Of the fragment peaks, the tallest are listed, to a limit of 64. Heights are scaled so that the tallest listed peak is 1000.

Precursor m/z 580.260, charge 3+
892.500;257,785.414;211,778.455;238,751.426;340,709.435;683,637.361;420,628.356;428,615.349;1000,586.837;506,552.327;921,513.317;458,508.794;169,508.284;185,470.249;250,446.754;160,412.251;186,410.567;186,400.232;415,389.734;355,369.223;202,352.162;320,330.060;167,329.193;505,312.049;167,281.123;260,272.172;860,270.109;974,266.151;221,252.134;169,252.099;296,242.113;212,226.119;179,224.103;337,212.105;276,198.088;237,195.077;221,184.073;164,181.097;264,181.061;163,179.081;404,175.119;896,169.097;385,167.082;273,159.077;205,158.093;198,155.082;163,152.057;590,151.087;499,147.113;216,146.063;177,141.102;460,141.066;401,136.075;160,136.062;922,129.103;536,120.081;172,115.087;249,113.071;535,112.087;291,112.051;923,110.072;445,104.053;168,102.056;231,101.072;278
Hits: {"S(+79.97)AETS(+79.97)PVRPALGHTR": "98%"}
Calculated monoisotopic mass: 1737.7601 Da; Order not shown by the fragments: S1-S5, P6-R8, P9-L11, G12-T14
Peak identities:
m/z 102.056: imm(E)
m/z 110.072: imm(H)
m/z 112.087: imm(R-NH3)
m/z 141.066: b2-H3PO4
m/z 158.093: y1-NH3
m/z 175.119: y1
m/z 270.109: b3-H3PO4
m/z 470.249: y4
m/z 552.327: y10(2+)
m/z 586.837: y11-H3PO4(2+)
m/z 637.361: y12-H3PO4(2+)
m/z 751.426: y7

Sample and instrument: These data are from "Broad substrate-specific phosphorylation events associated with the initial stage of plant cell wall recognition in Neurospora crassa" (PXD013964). This one is from Neurospora crassa. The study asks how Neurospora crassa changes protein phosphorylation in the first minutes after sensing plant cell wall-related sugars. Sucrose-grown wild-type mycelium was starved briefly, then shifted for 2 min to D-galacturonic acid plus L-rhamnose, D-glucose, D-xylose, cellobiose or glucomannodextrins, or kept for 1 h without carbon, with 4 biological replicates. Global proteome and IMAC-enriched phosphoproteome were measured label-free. Digestion of the proteins employed trypsin. Spectra were acquired on Q Exactive.